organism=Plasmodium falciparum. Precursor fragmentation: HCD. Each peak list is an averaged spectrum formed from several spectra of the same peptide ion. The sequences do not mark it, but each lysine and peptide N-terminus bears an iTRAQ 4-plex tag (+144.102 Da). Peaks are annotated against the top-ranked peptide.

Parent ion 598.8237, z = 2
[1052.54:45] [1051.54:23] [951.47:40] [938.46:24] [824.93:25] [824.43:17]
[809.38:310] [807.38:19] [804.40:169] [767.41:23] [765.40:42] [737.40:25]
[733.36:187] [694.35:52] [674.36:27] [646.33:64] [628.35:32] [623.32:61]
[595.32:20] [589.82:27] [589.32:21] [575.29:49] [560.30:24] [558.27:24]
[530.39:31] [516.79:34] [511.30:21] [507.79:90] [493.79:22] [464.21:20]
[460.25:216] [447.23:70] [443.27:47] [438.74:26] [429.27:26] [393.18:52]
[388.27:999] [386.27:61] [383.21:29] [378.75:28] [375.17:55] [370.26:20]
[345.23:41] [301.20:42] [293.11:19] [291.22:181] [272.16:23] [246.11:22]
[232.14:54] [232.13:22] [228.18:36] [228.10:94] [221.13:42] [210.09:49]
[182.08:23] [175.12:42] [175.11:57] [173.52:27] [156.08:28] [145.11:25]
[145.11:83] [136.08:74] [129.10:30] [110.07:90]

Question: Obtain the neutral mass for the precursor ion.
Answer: Result 1195.633 Da; calc: (m/z − 1.00728) × 2.

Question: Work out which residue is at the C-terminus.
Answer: Residue: lysine (K).

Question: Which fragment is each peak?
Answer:
291.22 y1 +K
388.27 y2 +P
737.40 y5 +YAD
232.14 b1 +S
345.23 b2 +L
460.25 b3 +D
623.32 b4 +Y
694.35 b5 +A
809.38 b6 +D
370.26 y2-H2O
595.32 a4
589.82 precursor-H2O++
136.08 imm Y
145.11 cleaved tag

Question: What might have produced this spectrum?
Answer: {"SLDYADPK": "high, 99%"}

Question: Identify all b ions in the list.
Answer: b1, b2, b3, b4, b5 and b6.